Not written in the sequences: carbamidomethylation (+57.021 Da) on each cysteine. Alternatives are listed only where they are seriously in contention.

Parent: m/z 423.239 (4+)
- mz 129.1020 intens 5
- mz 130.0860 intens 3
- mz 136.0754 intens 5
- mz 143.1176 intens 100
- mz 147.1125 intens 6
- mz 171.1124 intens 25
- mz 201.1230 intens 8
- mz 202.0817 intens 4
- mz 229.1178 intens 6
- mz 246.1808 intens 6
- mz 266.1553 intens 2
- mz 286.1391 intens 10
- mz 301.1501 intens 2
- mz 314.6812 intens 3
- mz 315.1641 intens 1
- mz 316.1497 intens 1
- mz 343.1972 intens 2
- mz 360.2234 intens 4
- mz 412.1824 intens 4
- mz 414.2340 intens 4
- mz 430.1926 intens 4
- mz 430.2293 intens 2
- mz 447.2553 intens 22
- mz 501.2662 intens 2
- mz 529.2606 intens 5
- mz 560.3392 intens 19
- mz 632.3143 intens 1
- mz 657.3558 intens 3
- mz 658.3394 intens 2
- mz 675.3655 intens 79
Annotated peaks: 147.1125 is y(1)+, 246.1808 is y(2)+, 266.1553 is b(5)++, 314.6812 is b(6)++, 129.1020 is y(1)-H2O+, 130.0860 is y(1)-NH3+, 136.0754 is imm Y
Peptide candidates: {"KHPAPPPSNYEILVK": "good, 90%"}
Modifications: none
Formula: C79H124N20O21
Protein match: Exosome complex exonuclease RRP44 (DIS3, Q9Y2L1)
Species: Homo sapiens
Precursor neutral mass: 1688.927 Da
Order taken from the database: K1-P5, P7-L13

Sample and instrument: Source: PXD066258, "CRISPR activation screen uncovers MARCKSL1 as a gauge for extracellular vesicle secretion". The biological material was derived from Homo sapiens. The proteins underwent trypsin digestion. Which fragmentation method? HCD.